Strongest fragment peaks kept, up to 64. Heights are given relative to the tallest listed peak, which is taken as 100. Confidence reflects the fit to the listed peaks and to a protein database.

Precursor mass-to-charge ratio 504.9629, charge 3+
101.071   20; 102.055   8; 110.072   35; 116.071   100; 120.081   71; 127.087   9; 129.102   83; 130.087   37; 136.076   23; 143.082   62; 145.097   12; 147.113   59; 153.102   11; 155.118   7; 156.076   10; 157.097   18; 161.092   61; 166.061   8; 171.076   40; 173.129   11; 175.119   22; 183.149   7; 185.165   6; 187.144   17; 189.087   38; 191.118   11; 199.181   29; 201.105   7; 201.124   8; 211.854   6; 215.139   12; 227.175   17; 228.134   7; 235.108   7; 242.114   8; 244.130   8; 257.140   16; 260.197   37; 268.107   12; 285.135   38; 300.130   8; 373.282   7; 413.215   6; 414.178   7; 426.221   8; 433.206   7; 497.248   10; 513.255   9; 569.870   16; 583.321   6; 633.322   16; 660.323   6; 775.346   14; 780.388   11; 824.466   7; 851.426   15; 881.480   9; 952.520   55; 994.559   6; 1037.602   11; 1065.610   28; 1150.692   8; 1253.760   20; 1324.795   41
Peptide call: STADTVRPALQIIK, 90%
Modified residues: none | Chemical formula: C66H117N19O21 | Precursor mass error: -0.2 ppm | Cleavages seen: 6 of 13 | Protein: Phosphate acetyltransferase (pta, P39646) | Protein positions: 128-141 | Species: Bacillus subtilis | Neutral mass: 1511.867 Da | Cleavage: one end was not made by the enzyme | Residues the ladder does not order: S1-T2, T5-Q11
Ions assigned:
101.07 immonium Q
129.10 y1-H2O
130.09 y1-NH3
147.11 y1
161.09 a2
171.08 b2-H2O
187.14 y3++
189.09 b2
242.11 b3-H2O
260.20 y2
373.28 y3
569.87 y10++
1253.76 y11
1324.80 y12

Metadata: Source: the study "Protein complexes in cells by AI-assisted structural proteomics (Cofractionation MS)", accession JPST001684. The sample was taken from Bacillus subtilis subsp. subtilis str. 168. The sample: strain: 168. The protein sample was treated with trypsin for digestion. Mass spectrometer: Q Exactive.